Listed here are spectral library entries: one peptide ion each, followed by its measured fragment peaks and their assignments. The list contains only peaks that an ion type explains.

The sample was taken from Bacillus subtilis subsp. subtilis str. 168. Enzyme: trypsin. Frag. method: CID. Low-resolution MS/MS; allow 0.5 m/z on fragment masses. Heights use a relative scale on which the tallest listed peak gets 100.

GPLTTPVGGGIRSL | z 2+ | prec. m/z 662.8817
351.28 : 3% (b4-H2O+)
369.23 : 4% (b4+)
375.25 : 4% (y3+)
428.30 : 3% (y9++)
452.34 : 19% (b5-H2O+)
453.41 : 2% (b5-H2O+ M+1)
470.26 : 11% (b5+)
545.31 : 5% (y5+)
602.52 : 4% (y6+)
653.94 : 15% (p-H2O++)
855.61 : 100% (y9+)
856.59 : 14% (y9+ M+1)
932.60 : 2% (b11-H2O+)
956.63 : 25% (y10+)
957.72 : 3% (y10+ M+1)
1057.71 : 13% (y11+)
1058.65 : 3% (y11+ M+1)
Assignment confidence: high, 99%

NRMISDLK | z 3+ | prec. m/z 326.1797
104.09 : 3% (M immonium)
147.17 : 3% (y1+)
201.56 : 9% (b3++)
231.61 : 21% (y4++)
258.15 : 22% (b4++)
260.22 : 35% (y2+)
271.17 : 13% (b2+)
301.72 : 16% (b5++)
350.25 : 11% (b6-H2O++)
359.25 : 15% (b6++)
375.28 : 19% (y3+)
402.20 : 60% (b3+)
403.19 : 6% (b3+ M+1)
431.98 : 8% (y7++)
462.32 : 100% (y4+)
463.38 : 7% (y4+ M+1)
515.32 : 14% (b4+)
516.35 : 2% (b4+ M+1)
575.39 : 13% (y5+)
Assignment confidence: high, 99%

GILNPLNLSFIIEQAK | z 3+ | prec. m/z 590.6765
284.20 : 8% (b3+)
294.66 : 8% (y5++)
328.26 : 7% (y3-H2O+)
346.21 : 13% (y3+)
351.24 : 10% (y6++)
398.27 : 21% (b4+)
424.93 : 25% (y7++)
452.89 : 7% (b9-H2O++)
468.32 : 10% (y8++)
475.32 : 67% (y4+)
476.35 : 9% (y4+ M+1)
526.48 : 27% (b10-H2O++)
535.24 : 13% (b10++)
608.38 : 5% (b6+)
648.64 : 25% (b12++)
687.13 : 100% (y12++)
701.54 : 56% (y6+)
702.56 : 11% (y6+ M+1)
712.95 : 8% (b13++)
722.52 : 14% (b7+)
744.19 : 63% (y13++)
777.26 : 5% (b14++)
800.73 : 70% (y14++)
812.69 : 27% (b15++)
835.60 : 9% (b8+)
848.53 : 29% (y7+)
849.57 : 10% (y7+ M+1)
904.64 : 12% (b9-H2O+)
905.61 : 9% (b9-H2O+ M+1)
922.65 : 15% (b9+)
935.73 : 11% (y8+)
936.76 : 6% (y8+ M+1)
1051.74 : 6% (b10-H2O+)
1069.73 : 29% (b10+)
1070.64 : 11% (b10+ M+1)
1182.77 : 19% (b11+)
1183.82 : 7% (b11+ M+1)
Assignment confidence: high, 99%